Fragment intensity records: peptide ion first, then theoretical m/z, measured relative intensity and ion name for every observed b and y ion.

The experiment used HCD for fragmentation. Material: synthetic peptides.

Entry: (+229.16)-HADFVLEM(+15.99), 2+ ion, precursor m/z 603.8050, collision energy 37
<peaks>
1) 166.053/59 [y1]
2) 295.096/7 [y2]
3) 350.684/19 [b4 2+]
4) 367.229/18 [b1]
5) 400.219/3 [b5 2+]
6) 408.180/2 [y3]
7) 438.266/11 [b2]
8) 553.293/100 [b3]
9) 700.362/99 [b4]
10) 799.430/68 [b5]
11) 912.514/14 [b6]
12) 1041.557/4 [b7]
</peaks>

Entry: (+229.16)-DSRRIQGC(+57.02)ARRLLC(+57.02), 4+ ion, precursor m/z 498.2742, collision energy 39
<peaks>
1) 179.048/60 [y1]
2) 292.133/5 [y2]
3) 294.669/3 [b3 2+]
4) 345.197/100 [b1]
5) 359.213/2 [y5 2+]
6) 372.719/2 [b4 2+]
7) 394.732/3 [y6 2+]
8) 429.261/2 [b5 2+]
9) 468.255/11 [y11 3+]
10) 477.260/5 [b10 3+]
11) 503.258/9 [y8 2+]
12) 520.289/4 [y12 3+]
13) 521.801/3 [b7 2+]
14) 529.293/9 [b11 3+]
15) 549.300/19 [y13 3+]
16) 561.318/10 [y4]
17) 567.287/8 [y9 2+]
18) 588.330/3 [b3]
19) 623.829/10 [y10 2+]
</peaks>

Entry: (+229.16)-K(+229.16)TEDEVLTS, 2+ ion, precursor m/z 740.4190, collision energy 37
<peaks>
1) 207.098/7 [y2]
2) 466.776/62 [b4 2+]
3) 531.298/100 [b5 2+]
4) 580.832/43 [b6 2+]
5) 587.428/3 [b1]
6) 637.374/14 [b7 2+]
7) 687.898/2 [b8 2+]
8) 932.545/6 [b4]
9) 1061.588/9 [b5]
10) 1160.656/4 [b6]
</peaks>